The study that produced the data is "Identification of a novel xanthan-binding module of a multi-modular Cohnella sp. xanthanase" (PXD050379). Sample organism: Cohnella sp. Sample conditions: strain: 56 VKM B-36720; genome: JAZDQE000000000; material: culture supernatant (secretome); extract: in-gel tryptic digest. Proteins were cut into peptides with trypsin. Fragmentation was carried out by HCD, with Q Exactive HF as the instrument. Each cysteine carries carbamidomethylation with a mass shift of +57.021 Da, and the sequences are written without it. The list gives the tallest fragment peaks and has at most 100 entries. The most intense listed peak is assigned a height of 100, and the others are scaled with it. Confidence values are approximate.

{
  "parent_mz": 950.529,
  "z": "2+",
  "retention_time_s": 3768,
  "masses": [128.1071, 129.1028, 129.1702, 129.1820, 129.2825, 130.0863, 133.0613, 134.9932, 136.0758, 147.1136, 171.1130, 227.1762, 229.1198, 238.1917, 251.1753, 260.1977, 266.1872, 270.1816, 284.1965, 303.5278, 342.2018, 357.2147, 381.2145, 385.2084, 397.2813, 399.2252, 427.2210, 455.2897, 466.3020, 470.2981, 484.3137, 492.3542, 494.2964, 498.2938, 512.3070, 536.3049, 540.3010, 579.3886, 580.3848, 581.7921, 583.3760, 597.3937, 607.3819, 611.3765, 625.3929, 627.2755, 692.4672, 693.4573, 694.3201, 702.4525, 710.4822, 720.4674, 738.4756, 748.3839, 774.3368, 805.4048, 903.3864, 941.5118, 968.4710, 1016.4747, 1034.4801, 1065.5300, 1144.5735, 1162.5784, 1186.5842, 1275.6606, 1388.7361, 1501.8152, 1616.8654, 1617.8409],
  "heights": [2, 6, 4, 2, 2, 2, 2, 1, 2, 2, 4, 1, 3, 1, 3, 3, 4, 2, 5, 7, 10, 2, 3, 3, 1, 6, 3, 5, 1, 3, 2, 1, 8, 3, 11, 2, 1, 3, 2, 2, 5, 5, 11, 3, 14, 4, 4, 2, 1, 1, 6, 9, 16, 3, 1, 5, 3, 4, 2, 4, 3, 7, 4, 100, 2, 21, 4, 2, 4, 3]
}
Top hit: (+42.01)-LKDLILPPYGPDFELK (0.85); alternatively anything else (0.15)
PTMs: acetylation on the N-terminus
Theoretical neutral mass: 1899.0394 Da
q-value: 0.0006
Protein match: Peptide ABC transporter substrate-binding protein (KB449_21935, A0ABT6TL90)
Measured neutral mass: 1899.043 Da
Residues whose order the peaks leave open: L1-K2, P11-D12, F13-E14
Identified fragments:
147.11 → y1
260.20 → y2
536.30 → y4
748.38 → y6
805.40 → y7
968.47 → y8
1065.53 → y9
1162.58 → y10
581.79 → y10++
1275.66 → y11
1388.74 → y12
1501.82 → y13
1616.87 → y14
284.20 → b2
399.23 → b3
512.31 → b4
625.39 → b5
738.48 → b6
129.10 → y1-H2O
130.09 → y1-NH3
1144.57 → y10-H2O
266.19 → b2-H2O
381.21 → b3-H2O
494.30 → b4-H2O
607.38 → b5-H2O
720.47 → b6-H2O
128.11 → a1
484.31 → a4
597.39 → a5
710.48 → a6
941.51 → p-H2O++
227.18 → int(LI)
229.12 → int(DL)
342.20 → int(DLI)
357.21 → int(KDL)
455.29 → int(DLIL)
470.30 → int(KDLI)
627.28 → int(PPYGPD)
136.08 → immonium Y